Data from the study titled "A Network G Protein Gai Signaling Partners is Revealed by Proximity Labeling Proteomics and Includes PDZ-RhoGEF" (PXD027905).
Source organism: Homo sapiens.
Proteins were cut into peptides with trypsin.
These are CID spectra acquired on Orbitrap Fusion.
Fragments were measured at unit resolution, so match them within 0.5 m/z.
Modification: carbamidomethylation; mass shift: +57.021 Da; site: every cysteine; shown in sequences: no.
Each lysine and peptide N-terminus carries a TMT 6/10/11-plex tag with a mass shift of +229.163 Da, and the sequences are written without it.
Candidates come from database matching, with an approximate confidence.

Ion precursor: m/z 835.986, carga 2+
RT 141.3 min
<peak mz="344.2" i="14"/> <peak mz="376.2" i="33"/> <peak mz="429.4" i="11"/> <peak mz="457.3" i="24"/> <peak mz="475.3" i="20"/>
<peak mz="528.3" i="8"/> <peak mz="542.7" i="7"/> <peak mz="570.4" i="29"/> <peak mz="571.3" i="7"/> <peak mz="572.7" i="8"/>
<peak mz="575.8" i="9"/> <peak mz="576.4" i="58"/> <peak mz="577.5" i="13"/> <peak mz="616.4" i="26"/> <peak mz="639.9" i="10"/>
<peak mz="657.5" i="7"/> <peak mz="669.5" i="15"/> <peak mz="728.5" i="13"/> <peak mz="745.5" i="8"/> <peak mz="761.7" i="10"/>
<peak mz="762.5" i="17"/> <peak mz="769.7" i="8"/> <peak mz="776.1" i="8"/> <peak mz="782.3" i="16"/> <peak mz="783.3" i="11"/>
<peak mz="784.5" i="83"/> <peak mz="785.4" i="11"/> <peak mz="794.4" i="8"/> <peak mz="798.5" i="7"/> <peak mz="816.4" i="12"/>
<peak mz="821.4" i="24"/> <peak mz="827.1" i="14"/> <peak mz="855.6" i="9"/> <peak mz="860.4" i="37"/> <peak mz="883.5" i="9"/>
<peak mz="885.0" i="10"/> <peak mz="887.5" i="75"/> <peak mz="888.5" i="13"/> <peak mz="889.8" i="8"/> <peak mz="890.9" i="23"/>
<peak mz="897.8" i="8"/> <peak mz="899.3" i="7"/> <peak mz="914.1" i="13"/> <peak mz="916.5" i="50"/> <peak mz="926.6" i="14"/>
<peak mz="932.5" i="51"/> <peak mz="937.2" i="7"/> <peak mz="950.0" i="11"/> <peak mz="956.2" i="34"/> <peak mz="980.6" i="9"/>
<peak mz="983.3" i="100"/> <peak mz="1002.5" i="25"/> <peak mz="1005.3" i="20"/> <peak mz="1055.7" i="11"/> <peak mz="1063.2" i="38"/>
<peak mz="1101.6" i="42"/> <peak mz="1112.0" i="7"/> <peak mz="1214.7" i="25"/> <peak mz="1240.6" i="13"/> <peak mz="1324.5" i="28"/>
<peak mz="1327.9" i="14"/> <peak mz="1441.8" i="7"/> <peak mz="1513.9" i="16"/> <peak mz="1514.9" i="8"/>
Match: NLLVDAAEAGLLSR (confidence 99%)
Modifications: only the fixed ones; Chemical formula: C70[13C]4H128N19[15N]O23; Matched intensity: 40%; Bonds covered: 8 of 13; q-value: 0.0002; Protein: Synaptotagmin-11 (SYT11, Q9BT88); Stretches of unproven order: A9-R14
Labelled peaks:
- b1, 344.2
- a2, 429.4
- b2, 457.3
- y5-17, 528.3
- b3, 570.4
- b3 iso1, 571.3
- y6, 616.4
- b4, 669.5
- y7-17, 728.5
- y7, 745.5
- b5, 784.5
- b5 iso1, 785.4
- y8-18, 798.5
- y8, 816.4
- p-18^2+, 827.1
- b6, 855.6
- y9, 887.5
- y9 iso1, 888.5
- b7, 926.6
- y10, 1002.5
- b8, 1055.7
- y11, 1101.6
- y12, 1214.7
- y13, 1327.9